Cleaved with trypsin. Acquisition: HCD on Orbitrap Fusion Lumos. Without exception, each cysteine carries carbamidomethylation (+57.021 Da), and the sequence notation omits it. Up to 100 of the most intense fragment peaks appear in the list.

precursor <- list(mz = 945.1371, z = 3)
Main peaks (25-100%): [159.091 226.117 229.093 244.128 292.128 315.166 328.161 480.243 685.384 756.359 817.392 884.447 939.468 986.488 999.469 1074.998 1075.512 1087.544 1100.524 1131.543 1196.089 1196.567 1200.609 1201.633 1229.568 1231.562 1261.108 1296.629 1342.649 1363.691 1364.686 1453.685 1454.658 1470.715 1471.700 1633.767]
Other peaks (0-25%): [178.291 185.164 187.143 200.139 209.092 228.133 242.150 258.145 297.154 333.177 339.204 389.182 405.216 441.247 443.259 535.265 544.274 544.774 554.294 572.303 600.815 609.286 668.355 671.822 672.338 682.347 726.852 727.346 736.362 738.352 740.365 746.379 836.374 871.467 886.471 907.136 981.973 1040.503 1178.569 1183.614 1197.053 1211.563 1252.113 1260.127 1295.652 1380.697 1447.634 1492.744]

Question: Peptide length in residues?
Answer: 23 residues in total.

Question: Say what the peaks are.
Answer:
mz,ion
1229.568,y10
1342.649,y11
1100.524,y9
1200.609,b10
1470.715,y12
1633.767,y13
480.243,y4
1453.685,y12-NH3
884.447,y7
756.359,y6
999.469,y8
159.091,immonium W
315.166,b3
1074.998,y17(2+)
226.117,b2-H2O
939.468,p-NH3(3+)
1131.543,y18(2+)
817.392,y13(2+)
1087.544,b9
986.488,b8
244.128,b2
1196.089,y19(2+)
685.384,b6
1363.691,b11
1364.686,b11 13C
292.128,internal YQ
727.346,y12-NH3(2+)
1260.127,y20(2+)
609.286,y5
554.294,b5-H2O
333.177,y3
1211.563,y10-H2O
297.154,b3-H2O
981.973,y16(2+)
200.139,internal KA
1295.652,y21(2+)
572.303,b5
738.352,y6-H2O
871.467,b7
242.150,internal QL
746.379,b12(2+)
544.774,b9(2+) 13C
544.274,b9(2+)
535.265,b9-H2O(2+)
443.259,b4
1183.614,b10-NH3
668.355,b6-NH3
682.347,b11(2+)
258.145,y2-H2O
726.852,y12-H2O(2+)
600.815,b10(2+)
671.822,y11(2+)

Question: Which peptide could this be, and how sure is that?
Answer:
#1 DKAKELWDTLYQLETDKFEFGEK	99%